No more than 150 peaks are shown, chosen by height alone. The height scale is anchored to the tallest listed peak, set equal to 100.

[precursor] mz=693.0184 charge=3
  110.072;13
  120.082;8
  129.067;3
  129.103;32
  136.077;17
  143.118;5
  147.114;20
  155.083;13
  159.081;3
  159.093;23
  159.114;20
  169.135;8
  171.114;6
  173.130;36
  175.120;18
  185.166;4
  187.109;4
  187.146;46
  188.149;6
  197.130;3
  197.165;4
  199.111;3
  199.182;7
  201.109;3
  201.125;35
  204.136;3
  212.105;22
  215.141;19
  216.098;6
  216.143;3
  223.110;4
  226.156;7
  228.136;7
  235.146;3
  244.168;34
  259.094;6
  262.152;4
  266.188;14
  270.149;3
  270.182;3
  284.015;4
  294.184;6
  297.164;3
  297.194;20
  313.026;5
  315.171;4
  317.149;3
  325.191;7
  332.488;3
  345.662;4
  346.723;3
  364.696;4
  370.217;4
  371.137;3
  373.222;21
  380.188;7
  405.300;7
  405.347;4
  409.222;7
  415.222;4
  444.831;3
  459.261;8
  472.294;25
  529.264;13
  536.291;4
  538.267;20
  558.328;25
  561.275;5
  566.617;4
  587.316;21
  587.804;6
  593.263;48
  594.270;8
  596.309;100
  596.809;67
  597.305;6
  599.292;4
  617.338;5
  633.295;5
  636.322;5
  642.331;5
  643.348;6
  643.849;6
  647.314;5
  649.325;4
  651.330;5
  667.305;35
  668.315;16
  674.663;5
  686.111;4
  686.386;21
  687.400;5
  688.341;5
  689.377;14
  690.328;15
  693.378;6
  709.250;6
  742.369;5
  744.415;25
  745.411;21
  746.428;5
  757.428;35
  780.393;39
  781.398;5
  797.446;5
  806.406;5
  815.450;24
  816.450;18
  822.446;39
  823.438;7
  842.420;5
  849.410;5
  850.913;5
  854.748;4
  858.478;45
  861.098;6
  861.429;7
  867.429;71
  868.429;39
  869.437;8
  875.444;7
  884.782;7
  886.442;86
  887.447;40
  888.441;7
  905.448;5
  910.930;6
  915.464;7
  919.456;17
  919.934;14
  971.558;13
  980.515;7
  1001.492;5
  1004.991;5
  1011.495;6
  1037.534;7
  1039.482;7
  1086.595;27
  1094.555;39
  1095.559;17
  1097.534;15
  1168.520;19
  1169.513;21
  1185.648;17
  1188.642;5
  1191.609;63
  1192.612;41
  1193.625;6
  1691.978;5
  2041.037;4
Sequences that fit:
#1 KTSEM[+15.9949]PPVPGGLSLEEFSR, confident
Modifications: oxidation on M5
Molecular formula: C90H145N23O31S
Calculated mass: 2076.0198 Da
Error: +6.5 ppm
Intensity explained: 46%
Species: Homo sapiens
Observed mass: 2076.033 Da
Identified fragments: 120.082 imm(F), 159.093 b(3)++, 175.120 y(1), 212.105 int. PGG, 228.136 int. GGL, 262.152 y(2), 294.184 int. PPV, 315.171 int. GGLS, 325.191 int. PGGL, 345.662 b(6)++, 409.222 y(3), 529.264 b(5)-CH4SO, 538.267 y(4), 587.804 y(11)-NH3++, 593.263 b(5), 594.270 b(5) isotope, 596.309 y(11)++, 596.809 y(11)++ isotope, 597.305 y(11)++ 2nd isotope, 649.325 b(13)++, 667.305 y(5), 690.328 b(6), 780.393 y(6), 781.398 y(6) isotope, 822.446 b(8)-CH4SO, 849.410 y(7)-H2O, 867.429 y(7), 868.429 y(7) isotope, 869.437 y(7) 2nd isotope, 886.442 b(8), 887.447 b(8) isotope, 980.515 y(8), 1037.534 y(9), 1094.555 y(10), 1095.559 y(10) isotope, 1097.534 b(11), 1191.609 y(11), 1192.612 y(11) isotope, 1193.625 y(11) 2nd isotope

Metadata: The analysed material came from Homo sapiens. Peptides were fragmented with HCD.